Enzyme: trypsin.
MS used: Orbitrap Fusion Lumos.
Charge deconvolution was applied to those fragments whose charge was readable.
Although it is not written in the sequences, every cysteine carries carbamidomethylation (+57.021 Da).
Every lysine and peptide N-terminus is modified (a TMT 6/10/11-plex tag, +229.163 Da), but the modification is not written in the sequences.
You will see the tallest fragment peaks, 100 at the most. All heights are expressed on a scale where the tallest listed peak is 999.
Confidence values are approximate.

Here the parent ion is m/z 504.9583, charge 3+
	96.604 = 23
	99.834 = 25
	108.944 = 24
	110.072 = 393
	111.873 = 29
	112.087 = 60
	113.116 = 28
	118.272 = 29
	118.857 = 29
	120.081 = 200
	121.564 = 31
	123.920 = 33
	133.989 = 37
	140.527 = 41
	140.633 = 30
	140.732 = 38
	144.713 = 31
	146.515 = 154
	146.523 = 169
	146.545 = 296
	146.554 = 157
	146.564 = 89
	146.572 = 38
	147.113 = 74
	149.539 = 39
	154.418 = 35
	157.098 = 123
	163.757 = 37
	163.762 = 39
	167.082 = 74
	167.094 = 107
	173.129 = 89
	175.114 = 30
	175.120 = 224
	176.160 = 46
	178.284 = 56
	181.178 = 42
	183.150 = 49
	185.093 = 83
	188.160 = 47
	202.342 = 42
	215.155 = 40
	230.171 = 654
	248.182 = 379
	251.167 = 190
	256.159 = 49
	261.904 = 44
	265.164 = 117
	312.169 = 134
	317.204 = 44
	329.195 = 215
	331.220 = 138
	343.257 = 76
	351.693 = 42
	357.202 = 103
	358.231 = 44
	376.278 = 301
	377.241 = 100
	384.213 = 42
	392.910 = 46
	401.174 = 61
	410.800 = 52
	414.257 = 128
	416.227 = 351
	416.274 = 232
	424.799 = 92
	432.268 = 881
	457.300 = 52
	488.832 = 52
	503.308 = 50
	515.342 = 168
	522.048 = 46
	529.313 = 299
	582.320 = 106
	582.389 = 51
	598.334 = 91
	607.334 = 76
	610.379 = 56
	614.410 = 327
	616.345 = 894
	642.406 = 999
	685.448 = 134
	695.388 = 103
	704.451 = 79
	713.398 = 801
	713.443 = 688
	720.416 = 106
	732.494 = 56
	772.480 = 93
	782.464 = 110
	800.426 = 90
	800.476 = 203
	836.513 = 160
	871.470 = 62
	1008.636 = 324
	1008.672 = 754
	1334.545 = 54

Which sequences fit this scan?
- TTPLASPSLSPGR | 99%

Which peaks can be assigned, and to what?
m/z 112.087: immonium R-NH3
m/z 157.098: int SP-CO
m/z 167.082: int SP-H2O
m/z 175.120: y1
m/z 185.093: int SP
m/z 230.171: cleaved tag
m/z 312.169: y3-NH3
m/z 329.195: y3
m/z 331.220: b1
m/z 357.202: y7 2+
m/z 414.257: b2-H2O
m/z 416.227: y4
m/z 432.268: b2
m/z 598.334: y6-H2O
m/z 614.410: a4
m/z 616.345: y6
m/z 642.406: b4
m/z 685.448: a5
m/z 695.388: y7-H2O
m/z 713.398: y7
m/z 713.443: b5
m/z 772.480: a6
m/z 782.464: b6-H2O
m/z 800.426: y8
m/z 800.476: b6
m/z 871.470: y9

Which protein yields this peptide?
Protein ELYS (Ahctf1, Q8CJF7), residues 1209 to 1221.

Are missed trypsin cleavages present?
No site was missed.

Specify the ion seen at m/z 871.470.
Identity of m/z 871.470: y9 - the last 9 residues (ASPSLSPGR), charge 1+.

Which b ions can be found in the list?
b1, b2, b4, b5 and b6.